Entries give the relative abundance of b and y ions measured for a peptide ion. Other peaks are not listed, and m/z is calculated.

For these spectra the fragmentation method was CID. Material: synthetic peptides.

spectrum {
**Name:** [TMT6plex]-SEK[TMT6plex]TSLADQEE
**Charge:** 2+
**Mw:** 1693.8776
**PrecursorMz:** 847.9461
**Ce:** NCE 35
   Product m/z         I(rel)     Annotation
       446.245            200             b2
       496.295            300         b5(2+)
       552.837            900         b6(2+)
       588.355           1200         b7(2+)
       645.869          10000         b8(2+)
       709.898           2300         b9(2+)
       774.419           3501        b10(2+)
       803.503            200             b3
       904.550            100             b4
       991.582            100             b5
      1104.667            300             b6
      1175.704            200             b7
      1249.647            200             y9
      1290.731            400             b8
}

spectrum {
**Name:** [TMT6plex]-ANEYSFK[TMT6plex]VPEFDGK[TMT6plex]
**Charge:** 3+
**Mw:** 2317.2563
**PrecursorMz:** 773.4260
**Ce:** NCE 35
   Product m/z         I(rel)     Annotation
       301.207            200             b1
       376.276            200             y1
       415.250            400             b2
       433.297           5698             y2
       461.248            200         y6(2+)
       544.293           1000             b3
       548.324            600             y3
       649.861           4099         b7(2+)
       689.411            400         y8(2+)
       695.393           1400             y4
       699.395          10000         b8(2+)
       707.356           1400             b4
       747.922            200         b9(2+)
       762.945            300         y9(2+)
       794.388            300             b5
       806.461            300        y10(2+)
       812.443           1899        b10(2+)
       824.435            200             y5
       885.977            900        b11(2+)
       887.993           1100        y11(2+)
       921.488           6401             y6
       941.457            200             b6
       943.490           9102        b12(2+)
       952.514            200        y12(2+)
       972.001            100        b13(2+)
      1009.535            600        y13(2+)
      1020.556            500             y7
      1298.714            300             b7
      1397.783            400             b8
}

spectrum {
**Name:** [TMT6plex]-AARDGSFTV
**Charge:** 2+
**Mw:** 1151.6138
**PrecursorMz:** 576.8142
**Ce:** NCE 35
   Product m/z         I(rel)     Annotation
       219.134            700             y2
       301.207            600             b1
       322.190           5698         b4(2+)
       350.701            300         b5(2+)
       372.244            700             b2
       394.217            700         b6(2+)
       467.751           2600         b7(2+)
       510.256           1700             y5
       518.275           5098         b8(2+)
       528.346          10000             b3
       643.372            600             b4
       700.394            100             b5
       781.384            200             y7
       787.426            300             b6
       852.421            700             y8
       934.494            700             b7
      1035.542            200             b8
}

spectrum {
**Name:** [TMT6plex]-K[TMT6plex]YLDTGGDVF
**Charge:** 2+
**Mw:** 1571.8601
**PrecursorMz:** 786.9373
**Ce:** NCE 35
   Product m/z         I(rel)     Annotation
       540.329            200         b5(2+)
       568.839            200         b6(2+)
       587.428            200             b1
       597.350            300         b7(2+)
       654.864          10000         b8(2+)
       704.398           2700         b9(2+)
       750.491            300             b2
       863.576            100             b3
       978.602            500             b4
      1308.720            100             b8
}

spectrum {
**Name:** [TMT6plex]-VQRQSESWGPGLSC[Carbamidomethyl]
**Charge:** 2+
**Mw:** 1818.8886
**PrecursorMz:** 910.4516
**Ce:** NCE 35
   Product m/z         I(rel)     Annotation
       266.081            526             y2
       329.239            789             b1
       436.186            263             y4
       457.297            526             b2
       522.785            263         b7(2+)
       533.239           3157             y5
       590.260           3157             y6
       613.398            789             b3
       615.825           1316         b8(2+)
       644.336           2368         b9(2+)
       682.307            263        y12(2+)
       692.862           1578        b10(2+)
       721.373          10000        b11(2+)
       741.457           1316             b4
       746.336            526        y13(2+)
       776.340            789             y7
       777.915           6841        b12(2+)
       821.431           8687        b13(2+)
       828.489           2896             b5
       863.372           2106             y8
       957.531           3420             b6
      1044.564           1316             b7
      1079.446            526            y10
      1230.643           5527             b8
      1287.664           5791             b9
      1363.606            789            y12
      1384.717            263            b10
      1441.739            526            b11
      1491.665            789            y13
      1554.823            526            b12
}

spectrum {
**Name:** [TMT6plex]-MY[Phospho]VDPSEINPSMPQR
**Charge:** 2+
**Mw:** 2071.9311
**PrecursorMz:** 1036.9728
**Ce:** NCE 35
   Product m/z         I(rel)     Annotation
       361.211            300             b1
       400.230            500             y3
       531.271            300             y4
       604.240            500             b2
       618.303            200             y5
       628.309            100        y11(2+)
       703.309            500             b3
       715.356           2000             y6
       735.356            100        y13(2+)
       818.336           9600             b4
       829.398           1100             y7
       856.871            400        y14(2+)
       915.388            300             b5
       942.483           5698             y8
      1002.421            300             b6
      1071.525            400             y9
      1131.463            300             b7
      1158.557            200            y10
      1244.547            500             b8
      1255.610          10000            y11
      1358.590           1300             b9
      1370.637            500            y12
      1469.705            200            y13
      1673.715            100            b12
      1712.735            100            y14
      1898.827            200            b14
}

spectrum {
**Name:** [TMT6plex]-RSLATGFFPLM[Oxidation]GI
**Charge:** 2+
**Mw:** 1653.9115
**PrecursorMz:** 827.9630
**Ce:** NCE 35
   Product m/z         I(rel)     Annotation
       336.159            800             y3
       386.271            300             b1
       449.243            100             y4
       473.303            300             b2
       481.785           2300         b7(2+)
       546.296           3899             y5
       555.319           2300         b8(2+)
       586.387            400             b3
       603.845           2400         b9(2+)
       657.424            900             b4
       660.387           6001        b10(2+)
       693.364           1500             y6
       733.905           4299        b11(2+)
       758.472            600             b5
       762.416           2500        b12(2+)
       815.494            300             b6
       897.454            100             y8
       962.562           2900             b7
       998.502            300             y9
      1069.539            200            y10
      1109.630          10000             b8
      1206.683            100             b9
      1319.767           1200            b10
}

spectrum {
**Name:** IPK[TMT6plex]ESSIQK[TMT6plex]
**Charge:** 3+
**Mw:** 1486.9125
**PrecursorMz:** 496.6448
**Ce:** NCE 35
   Product m/z         I(rel)     Annotation
       188.642            241         y1(2+)
       211.144            120             b2
       252.671            844         y2(2+)
       284.705            482         b3(2+)
       309.213           1326         y3(2+)
       349.226           2048         b4(2+)
       352.729            241         y4(2+)
       376.276          10000             y1
       392.742           3013         b5(2+)
       396.245            723         y5(2+)
       436.258           3977         b6(2+)
       460.766           2048         y6(2+)
       504.334           8916             y2
       556.829           1807         b8(2+)
       568.402            723             b3
       617.418           3252             y3
       639.395           2289         y7(2+)
       687.922           2529         y8(2+)
       697.445            723             b4
       704.450           2771             y4
       784.477            723             b5
       791.482            964             y5
       871.509            844             b6
       920.525            120             y6
       984.593            241             b7
}

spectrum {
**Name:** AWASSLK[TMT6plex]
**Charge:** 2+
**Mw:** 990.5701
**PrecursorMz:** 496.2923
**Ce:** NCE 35
   Product m/z         I(rel)     Annotation
       258.124           3701             b2
       329.161           2400             b3
       332.216            100         y4(2+)
       367.734           1100         y5(2+)
       376.276          10000             y1
       416.193           1600             b4
       460.774            900         y6(2+)
       489.360           4199             y2
       503.225            500             b5
       576.392           2900             y3
       616.309           3899             b6
       663.424           4700             y4
       734.461           5898             y5
}

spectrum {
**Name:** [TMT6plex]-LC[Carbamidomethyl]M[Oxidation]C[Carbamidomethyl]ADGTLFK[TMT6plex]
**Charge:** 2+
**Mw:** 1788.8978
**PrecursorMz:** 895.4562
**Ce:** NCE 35
   Product m/z         I(rel)     Annotation
       376.276           1111             y1
       523.344           1111             y2
       794.497          10000             y5
       996.415           5557             b6
}

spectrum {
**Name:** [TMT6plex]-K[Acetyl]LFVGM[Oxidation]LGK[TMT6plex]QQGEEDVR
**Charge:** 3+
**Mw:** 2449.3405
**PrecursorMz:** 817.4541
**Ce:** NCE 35
   Product m/z         I(rel)     Annotation
       274.187           2600             y2
       389.214            100             y3
       400.276            500             b1
       513.360            400             b2
       518.257            100             y4
       659.352            200         y9(2+)
       660.428            500             b3
       687.862            200        y10(2+)
       704.321            200             y6
       744.404            200        y11(2+)
       745.962            300         b9(2+)
       759.497            500             b4
       846.433            200        y13(2+)
       874.021            300        b11(2+)
       895.967            200        y14(2+)
       902.531            200        b12(2+)
       960.438            100             y8
       967.053            500        b13(2+)
       969.501            200        y15(2+)
      1026.043            200        y16(2+)
      1031.574            500        b14(2+)
      1076.638            100             b7
      1089.088          10000        b15(2+)
      1138.622            400        b16(2+)
}